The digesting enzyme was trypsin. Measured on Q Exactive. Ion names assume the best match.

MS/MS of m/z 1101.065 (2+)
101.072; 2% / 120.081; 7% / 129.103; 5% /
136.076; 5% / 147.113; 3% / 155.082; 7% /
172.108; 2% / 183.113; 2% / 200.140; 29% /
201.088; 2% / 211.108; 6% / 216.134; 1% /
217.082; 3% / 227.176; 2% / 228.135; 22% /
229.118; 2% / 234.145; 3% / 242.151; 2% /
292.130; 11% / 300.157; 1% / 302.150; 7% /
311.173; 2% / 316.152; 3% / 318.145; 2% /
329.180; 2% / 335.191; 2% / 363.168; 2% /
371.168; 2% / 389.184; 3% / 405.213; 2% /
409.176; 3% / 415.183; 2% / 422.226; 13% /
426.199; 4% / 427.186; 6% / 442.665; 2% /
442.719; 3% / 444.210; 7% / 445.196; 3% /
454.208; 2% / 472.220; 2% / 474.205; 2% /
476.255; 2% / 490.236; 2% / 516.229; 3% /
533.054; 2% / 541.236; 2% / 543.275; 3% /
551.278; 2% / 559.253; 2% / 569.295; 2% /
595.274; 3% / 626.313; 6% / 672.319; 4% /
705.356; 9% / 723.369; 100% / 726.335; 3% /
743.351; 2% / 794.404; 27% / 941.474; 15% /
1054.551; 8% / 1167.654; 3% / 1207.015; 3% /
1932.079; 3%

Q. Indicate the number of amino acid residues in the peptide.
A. A total of 20 residues.

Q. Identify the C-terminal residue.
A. That is lysine (K).

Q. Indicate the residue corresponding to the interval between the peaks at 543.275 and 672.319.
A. Subtraction gives 129.044, which matches the residue mass of glutamate (E) (129.043).

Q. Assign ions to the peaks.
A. {"147.113": "y1 +K", "234.145": "y2 +S", "335.191": "y3 +T", "422.226": "y4 +S", "569.295": "y5 +F", "626.313": "y6 +G", "723.369": "y7 +P", "794.404": "y8 +A", "941.474": "y9 +F", "1054.551": "y10 +I", "1167.654": "y11 +L", "228.135": "b2 +NL", "329.180": "b3 +T", "444.210": "b4 +D", "543.275": "b5 +V", "672.319": "b6 +E", "743.351": "b7 +A", "129.103": "y1-H2O", "216.134": "y2-H2O", "551.278": "y5-H2O", "705.356": "y7-H2O", "211.108": "b2-NH3", "311.173": "b3-H2O", "426.199": "b4-H2O", "427.186": "b4-NH3", "726.335": "b7-NH3", "200.140": "a2", "155.082": "PG internal", "201.088": "EA internal", "217.082": "TD internal", "227.176": "LI internal", "229.118": "VE internal", "242.151": "QL internal", "292.130": "YQ internal", "300.157": "VEA internal", "302.150": "PGF internal", "316.152": "TDV internal", "363.168": "AYQ internal", "389.184": "PGFS internal", "405.213": "YQL internal", "415.183": "DVEA internal", "101.072": "Imm-Q", "120.081": "Imm-F", "136.076": "Imm-Y"}

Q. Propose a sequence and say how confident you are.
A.
1. NLTDVEAYQLIFAPGFSTSK (secure)

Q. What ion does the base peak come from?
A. At m/z 723.369: y7, corresponding to the last 7 residues (PGFSTSK), charge 1+.

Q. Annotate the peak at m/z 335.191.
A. The signal at m/z 335.191 corresponds to y3, namely the last 3 residues (TSK), charge 1+.